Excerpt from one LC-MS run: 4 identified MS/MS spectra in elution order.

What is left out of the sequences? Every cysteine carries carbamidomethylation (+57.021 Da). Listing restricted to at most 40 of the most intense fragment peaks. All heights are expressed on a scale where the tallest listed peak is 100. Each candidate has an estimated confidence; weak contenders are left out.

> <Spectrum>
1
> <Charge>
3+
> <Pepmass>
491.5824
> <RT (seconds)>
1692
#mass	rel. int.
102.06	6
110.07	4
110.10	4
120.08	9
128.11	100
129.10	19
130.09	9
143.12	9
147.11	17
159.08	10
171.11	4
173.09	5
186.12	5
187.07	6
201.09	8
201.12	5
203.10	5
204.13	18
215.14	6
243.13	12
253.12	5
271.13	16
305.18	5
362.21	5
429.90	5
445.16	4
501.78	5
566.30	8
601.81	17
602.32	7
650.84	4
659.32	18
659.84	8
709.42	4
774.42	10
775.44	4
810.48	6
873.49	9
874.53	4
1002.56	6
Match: [Acetyl]-LDAEEVARGQGTGK
Assignment confidence: 0.99
Mods: acetylation on the N-terminus
Fragment matches: imm(E) 102.06 | a1 128.11 | y1-H2O 129.10 | y1-NH3 130.09 | int VA-CO 143.12 | y1 147.11 | int GT 159.08 | int VA 171.11 | y4-NH3^2+ 173.09 | y2-H2O 186.12 | int DA 187.07 | int AE 201.09 | y2 204.13 | a2 243.13 | b2-H2O 253.12 | b2 271.13 | y3 305.18 | y4 362.21 | y10^2+ 501.78 | y11^2+ 566.30 | y12^2+ 601.81 | y13^2+ 659.32 | y8 774.42 | y9 873.49

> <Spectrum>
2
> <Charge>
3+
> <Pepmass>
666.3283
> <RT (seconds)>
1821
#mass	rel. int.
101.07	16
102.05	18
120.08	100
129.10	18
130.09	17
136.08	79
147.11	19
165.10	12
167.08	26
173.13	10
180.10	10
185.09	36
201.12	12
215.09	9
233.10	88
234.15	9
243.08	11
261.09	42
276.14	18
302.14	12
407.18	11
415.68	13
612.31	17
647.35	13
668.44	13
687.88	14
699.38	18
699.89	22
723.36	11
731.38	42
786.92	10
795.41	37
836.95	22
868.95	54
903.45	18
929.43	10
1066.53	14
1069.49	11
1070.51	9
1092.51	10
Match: EMFQSAGIRM[Oxidation]INNRGEK
Assignment confidence: 0.90
Mods: oxidation on M10
Fragment matches: imm(Q) 101.07 | a1 102.05 | imm(F) 120.08 | y1-H2O 129.10 | y1-NH3 130.09 | y1 147.11 | a2 233.10 | b2-H2O 243.08 | b2 261.09 | int FQ 276.14 | int MFQ 407.18 | y13-CH4SO^2+ 699.38 | y13-CH4SO^2+ isotope 699.89 | y13^2+ 731.38 | y14^2+ 795.41 | y15-CH4SO^2+ 836.95 | y15^2+ 868.95

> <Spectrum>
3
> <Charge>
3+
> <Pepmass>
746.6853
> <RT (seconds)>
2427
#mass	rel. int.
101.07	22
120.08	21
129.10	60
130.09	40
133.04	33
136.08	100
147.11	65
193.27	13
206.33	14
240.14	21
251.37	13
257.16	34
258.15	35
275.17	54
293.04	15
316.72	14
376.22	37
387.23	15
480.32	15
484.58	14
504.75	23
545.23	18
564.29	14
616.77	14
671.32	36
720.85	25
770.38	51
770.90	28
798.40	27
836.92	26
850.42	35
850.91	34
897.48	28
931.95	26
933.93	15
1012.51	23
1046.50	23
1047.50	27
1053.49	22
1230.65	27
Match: RRTMGYQDFADVVCYTQK
Assignment confidence: 0.90
Mods: only the fixed ones
Fragment matches: imm(Q) 101.07 | imm(F) 120.08 | y1-H2O 129.10 | y1-NH3 130.09 | imm(C(cam)) 133.04 | imm(Y) 136.08 | y1 147.11 | y2-H2O 257.16 | y2-NH3 258.15 | y2 275.17 | y3 376.22 | b12^2+ 720.85 | b13^2+ 770.38

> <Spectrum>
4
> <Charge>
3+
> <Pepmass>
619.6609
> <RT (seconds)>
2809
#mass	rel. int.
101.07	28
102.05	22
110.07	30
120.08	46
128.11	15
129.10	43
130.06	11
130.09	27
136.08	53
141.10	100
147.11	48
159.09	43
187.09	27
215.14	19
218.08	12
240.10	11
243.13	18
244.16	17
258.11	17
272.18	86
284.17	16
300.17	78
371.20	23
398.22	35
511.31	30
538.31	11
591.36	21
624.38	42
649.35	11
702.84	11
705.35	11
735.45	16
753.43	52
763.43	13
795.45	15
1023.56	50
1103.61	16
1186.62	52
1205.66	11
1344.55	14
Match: LWIEQYGNVEIINHK picked at isotope +1
Assignment confidence: 0.90
Mods: none
Fragment matches: imm(Q) 101.07 | imm(E) 102.05 | imm(H) 110.07 | y1-H2O 129.10 | y1-NH3 130.09 | imm(Y) 136.08 | y1 147.11 | imm(W) 159.09 | int IE-CO 215.14 | int EQ-H2O 240.10 | int IE 243.13 | int EQ 258.11 | a2 272.18 | y2 284.17 | b2 300.17 | y3 398.22 | y4 511.31 | y5 624.38 | y6 753.43 | y9 1023.56 | y10 1186.62

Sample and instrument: Organism of origin: Homo sapiens. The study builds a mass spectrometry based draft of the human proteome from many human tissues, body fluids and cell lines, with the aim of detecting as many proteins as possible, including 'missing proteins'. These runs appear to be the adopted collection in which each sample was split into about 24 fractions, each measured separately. Proteins were subjected to digestion with trypsin. Fragmentation by HCD.